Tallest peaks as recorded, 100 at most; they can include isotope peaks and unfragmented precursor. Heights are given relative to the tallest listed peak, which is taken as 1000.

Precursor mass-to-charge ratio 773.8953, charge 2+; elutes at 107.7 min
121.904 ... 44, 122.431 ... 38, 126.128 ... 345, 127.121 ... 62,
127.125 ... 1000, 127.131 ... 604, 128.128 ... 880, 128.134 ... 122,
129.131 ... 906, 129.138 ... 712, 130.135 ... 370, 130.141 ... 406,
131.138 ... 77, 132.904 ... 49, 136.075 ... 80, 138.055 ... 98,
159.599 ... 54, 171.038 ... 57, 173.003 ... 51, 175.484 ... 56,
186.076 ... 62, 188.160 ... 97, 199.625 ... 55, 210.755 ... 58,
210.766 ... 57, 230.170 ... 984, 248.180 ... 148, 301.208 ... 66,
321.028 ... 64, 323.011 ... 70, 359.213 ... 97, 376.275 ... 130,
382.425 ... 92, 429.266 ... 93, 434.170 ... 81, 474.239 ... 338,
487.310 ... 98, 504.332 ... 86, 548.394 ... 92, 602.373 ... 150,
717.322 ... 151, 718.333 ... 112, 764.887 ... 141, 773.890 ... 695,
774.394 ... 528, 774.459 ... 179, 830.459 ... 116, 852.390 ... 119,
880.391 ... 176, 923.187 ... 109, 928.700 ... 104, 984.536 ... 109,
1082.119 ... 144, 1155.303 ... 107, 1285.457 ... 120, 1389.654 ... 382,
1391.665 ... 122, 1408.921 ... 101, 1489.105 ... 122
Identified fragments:
ion	m/z
y1	376.275
y2	504.332
y4	830.459
b1	359.213
b2	474.239
b4	717.322
b5	880.391
y2-NH3	487.310
a5	852.390
precursor-H2O 2+	764.887
precursor 2+	773.890
Imm-Y	136.075
intact tag	230.170
tag reporter	126.128
tag reporter	127.121
tag reporter	127.125
tag reporter	127.131
tag reporter	128.128
tag reporter	128.134
tag reporter	129.131
tag reporter	129.138
tag reporter	130.135
tag reporter	130.141
tag reporter	131.138
precursor 2+ iso1	774.394
Proposed peptides:
1. [+229.1629]-EDENYYQK[+229.1629], firm
Modifications: a TMT 6/10/11-plex tag on the N-terminus and a TMT 6/10/11-plex tag on K8
Precursor error: +2.8 ppm
Bond coverage: 6 of 7
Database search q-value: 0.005
Species: Homo sapiens
Measured neutral mass: 1545.776 Da
Residues the ladder does not order: E3-N4

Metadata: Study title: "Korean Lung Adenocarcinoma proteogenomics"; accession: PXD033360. Origin (species): Homo sapiens. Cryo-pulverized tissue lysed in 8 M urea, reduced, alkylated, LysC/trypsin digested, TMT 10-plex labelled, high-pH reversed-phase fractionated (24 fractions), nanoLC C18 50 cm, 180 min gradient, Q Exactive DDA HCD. The sample: material: lung tissue; clinical group: never-smoker lung adenocarcinoma without EGFR or ALK alteration; extract: tryptic peptides, high-pH reversed-phase fraction, global proteome; fraction: 12. The protease here was trypsin. Acquired on Q Exactive with HCD.